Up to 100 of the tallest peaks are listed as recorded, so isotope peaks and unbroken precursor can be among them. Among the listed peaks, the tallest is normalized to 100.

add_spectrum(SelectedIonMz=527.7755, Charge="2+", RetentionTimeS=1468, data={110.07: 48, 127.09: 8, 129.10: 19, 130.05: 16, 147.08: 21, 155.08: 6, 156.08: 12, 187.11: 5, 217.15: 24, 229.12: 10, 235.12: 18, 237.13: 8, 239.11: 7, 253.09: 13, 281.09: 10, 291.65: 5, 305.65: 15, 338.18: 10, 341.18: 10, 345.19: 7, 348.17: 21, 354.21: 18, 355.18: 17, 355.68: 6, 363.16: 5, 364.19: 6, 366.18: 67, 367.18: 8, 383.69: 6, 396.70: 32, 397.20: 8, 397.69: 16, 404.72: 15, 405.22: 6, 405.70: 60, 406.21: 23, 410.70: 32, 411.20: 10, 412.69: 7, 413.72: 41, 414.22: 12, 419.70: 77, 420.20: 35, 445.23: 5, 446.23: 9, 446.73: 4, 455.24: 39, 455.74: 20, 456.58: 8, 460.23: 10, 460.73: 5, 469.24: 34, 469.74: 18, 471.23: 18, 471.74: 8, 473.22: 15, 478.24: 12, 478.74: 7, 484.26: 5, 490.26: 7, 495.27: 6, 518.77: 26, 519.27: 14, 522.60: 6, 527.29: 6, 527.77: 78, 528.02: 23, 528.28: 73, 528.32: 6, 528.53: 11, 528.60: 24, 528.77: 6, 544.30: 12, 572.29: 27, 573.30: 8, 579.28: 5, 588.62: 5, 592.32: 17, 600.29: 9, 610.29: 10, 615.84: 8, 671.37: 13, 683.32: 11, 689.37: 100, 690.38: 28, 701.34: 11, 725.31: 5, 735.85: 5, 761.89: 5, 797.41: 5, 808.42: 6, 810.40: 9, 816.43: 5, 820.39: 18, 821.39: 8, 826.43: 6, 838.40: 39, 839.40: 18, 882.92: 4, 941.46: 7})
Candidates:
1. IDHPHTHVV (99%)
Chemical formula: C47H71N15O13
Calculated mass: 1053.5356 Da
Mass error: +0.8 ppm
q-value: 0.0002
From protein: Cyclin-T1 (CCNT1, O60563)
Protein's organism: Homo sapiens
Order not shown by the fragments: none
Peak assignments: 217.15 [y2] | 354.21 [y3] | 592.32 [y5] | 689.37 [y6] | 345.19 [y6²⁺] | 826.43 [y7] | 413.72 [y7²⁺] | 941.46 [y8] | 471.23 [y8²⁺] | 229.12 [b2] | 366.18 [b3] | 600.29 [b5] | 701.34 [b6] | 838.40 [b7] | 419.70 [b7²⁺] | 469.24 [b8²⁺] | 671.37 [y6-H2O] | 808.42 [y7-H2O] | 404.72 [y7-H2O²⁺] | 348.17 [b3-H2O] | 683.32 [b6-H2O] | 820.39 [b7-H2O] | 410.70 [b7-H2O²⁺] | 460.23 [b8-H2O²⁺] | 338.18 [a3] | 572.29 [a5] | 810.40 [a7] | 518.77 [p-H2O²⁺] | 527.77 [p²⁺] | 235.12 [int(HP)] | 237.13 [int(HV)] | 239.11 [int(HT)] | 253.09 [int(DH)] | 473.22 [int(HPHT)] | 110.07 [Imm-H] | 367.18 [b3 13C] | 405.22 [y7-H2O²⁺ 13C] | 411.20 [b7-H2O²⁺ 13C] | 414.22 [y7²⁺ 13C] | 420.20 [b7²⁺ 13C] | 460.73 [b8-H2O²⁺ 13C] | 469.74 [b8²⁺ 13C] | 471.74 [y8²⁺ 13C] | 519.27 [p-H2O²⁺ 13C] | 528.28 [p²⁺ 13C] | 573.30 [a5 13C] | 690.38 [y6 13C] | 821.39 [b7-H2O 13C] | 839.40 [b7 13C]

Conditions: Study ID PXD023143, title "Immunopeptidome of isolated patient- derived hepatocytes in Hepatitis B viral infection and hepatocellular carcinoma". The origin of the sample is Homo sapiens. The samples were not digested with a protease. Peptides were fragmented with HCD and the spectra were recorded on Orbitrap Fusion Lumos.